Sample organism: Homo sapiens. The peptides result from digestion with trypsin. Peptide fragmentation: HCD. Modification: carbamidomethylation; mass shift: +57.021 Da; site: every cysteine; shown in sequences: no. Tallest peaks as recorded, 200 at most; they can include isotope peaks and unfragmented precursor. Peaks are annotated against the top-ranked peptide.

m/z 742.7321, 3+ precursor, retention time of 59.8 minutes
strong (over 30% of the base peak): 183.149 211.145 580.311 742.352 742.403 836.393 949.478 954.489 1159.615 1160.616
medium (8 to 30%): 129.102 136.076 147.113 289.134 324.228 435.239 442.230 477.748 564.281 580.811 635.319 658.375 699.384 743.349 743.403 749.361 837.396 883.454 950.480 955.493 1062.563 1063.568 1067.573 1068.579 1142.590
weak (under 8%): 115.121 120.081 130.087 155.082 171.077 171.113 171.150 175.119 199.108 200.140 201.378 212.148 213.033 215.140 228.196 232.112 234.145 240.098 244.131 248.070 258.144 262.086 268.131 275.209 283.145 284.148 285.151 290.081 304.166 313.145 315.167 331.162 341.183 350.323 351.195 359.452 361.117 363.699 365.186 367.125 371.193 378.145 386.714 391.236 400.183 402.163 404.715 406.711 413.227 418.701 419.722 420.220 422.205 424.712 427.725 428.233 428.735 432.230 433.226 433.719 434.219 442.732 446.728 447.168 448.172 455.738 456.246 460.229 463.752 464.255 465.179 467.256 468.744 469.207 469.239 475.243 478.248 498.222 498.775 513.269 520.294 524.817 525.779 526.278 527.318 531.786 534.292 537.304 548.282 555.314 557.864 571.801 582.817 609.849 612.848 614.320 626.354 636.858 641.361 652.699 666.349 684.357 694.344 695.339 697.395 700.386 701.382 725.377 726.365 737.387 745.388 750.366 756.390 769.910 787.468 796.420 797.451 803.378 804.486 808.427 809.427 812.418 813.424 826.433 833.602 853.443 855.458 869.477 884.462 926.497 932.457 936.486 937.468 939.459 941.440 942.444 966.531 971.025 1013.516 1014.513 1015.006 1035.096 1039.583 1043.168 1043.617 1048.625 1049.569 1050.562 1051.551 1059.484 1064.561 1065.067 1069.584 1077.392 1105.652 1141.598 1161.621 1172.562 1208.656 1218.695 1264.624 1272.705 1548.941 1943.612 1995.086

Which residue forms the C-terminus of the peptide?
K (lysine).

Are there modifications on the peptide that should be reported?
Yes. The peptide carries the following: deamidation on Q6.

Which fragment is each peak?
147.113 -> y1, 275.209 -> y2, 435.239 -> y3, 564.281 -> y4, 635.319 -> y5, 749.361 -> y6, 836.393 -> y7, 418.701 -> y7(2+), 949.478 -> y8, 475.243 -> y8(2+), 1062.563 -> y9, 531.786 -> y9(2+), 1159.615 -> y10, 580.311 -> y10(2+), 1272.705 -> y11, 636.858 -> y11(2+), 199.108 -> b2, 442.230 -> b4, 555.314 -> b5, 684.357 -> b6, 812.418 -> b7, 406.711 -> b7(2+), 883.454 -> b8, 954.489 -> b9, 477.748 -> b9(2+), 1067.573 -> b10, 534.292 -> b10(2+), 582.817 -> b11(2+), 129.102 -> y1-H2O, 130.087 -> y1-NH3, 932.457 -> y8-NH3, 1141.598 -> y10-H2O, 1142.590 -> y10-NH3, 571.801 -> y10-NH3(2+), 699.384 -> y13-NH3(2+), 537.304 -> b5-H2O, 666.349 -> b6-H2O, 433.226 -> b8-H2O(2+), 433.719 -> b8-NH3(2+), 936.486 -> b9-H2O, 937.468 -> b9-NH3, 468.744 -> b9-H2O(2+), 469.239 -> b9-NH3(2+), 1049.569 -> b10-H2O, 525.779 -> b10-NH3(2+), 171.113 -> a2, 527.318 -> a5, 855.458 -> a8, 926.497 -> a9, 1039.583 -> a10, 183.149 -> int LP-CO, 211.145 -> int LP, 244.131 -> int DK, 262.086 -> int EC-CO, 289.134 -> int CK, 290.081 -> int EC, 315.167 -> int LSN, 324.228 -> int LPL, 341.183 -> int PDK, 361.117 -> int AEC, 371.193 -> int LQ(deam)Q, 400.183 -> int Q(deam)QAA, 402.163 -> int SNAE, 212.148 -> int LP 13C, 434.219 -> b8-NH3(2+) 13C, 478.248 -> b9(2+) 13C, 526.278 -> b10-NH3(2+) 13C, 580.811 -> y10(2+) 13C, 750.366 -> y6 13C, 813.424 -> b7 13C, 837.396 -> y7 13C, 884.462 -> b8 13C, 950.480 -> y8 13C, 955.493 -> b9 13C, 1063.568 -> y9 13C, 1068.579 -> b10 13C, 1069.584 -> b10 13C2, 1160.616 -> y10 13C, 1161.621 -> y10 13C2

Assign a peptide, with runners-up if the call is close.
1. TPDKLQ(deam)QAALPLLSNAECKK	90%
2. TPDKLQQ(deam)AALPLLSNAECKK	5%

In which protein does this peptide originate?
Chymotrypsinogen B2 (CTRB2, Q6GPI1), residues 169 to 188 (shared; other genes: 1).